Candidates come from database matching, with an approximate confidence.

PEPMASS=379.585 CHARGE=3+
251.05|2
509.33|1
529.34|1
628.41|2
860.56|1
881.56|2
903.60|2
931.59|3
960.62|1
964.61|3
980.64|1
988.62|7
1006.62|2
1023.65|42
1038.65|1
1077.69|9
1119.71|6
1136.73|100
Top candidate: RVPRVLRAGL, 0.90
Modified residues: none
Share of listed intensity explained: 63%
Cleavages seen: 4 of 9
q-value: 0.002
Source protein: Probable RNA/DNA demethylase ALKBH6 (ALKBH6, Q3KRA9)
Position in protein: 225-234
Measured neutral mass: 1135.733 Da
Ion assignments: [(1136.73, "parent"), (988.62, "b9-17"), (931.59, "b8-17"), (881.56, "y8"), (628.41, "y6"), (529.34, "y5"), (509.33, "b4"), (980.64, "y9"), (860.56, "b7-17")]

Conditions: The sample was sourced from Homo sapiens. Conditions of this sample: strain: C1R.B*07:02; material: B-lymphoblastoid cells; genotype: transfected with HLA-B*07:02; treatment: uninfected; extract: HLA class I peptides immunopurified with W6/32 antibody; fraction: pool 7. No enzymatic digestion preceded the measurement of these peptides. Mass spectrometer used: Q Exactive.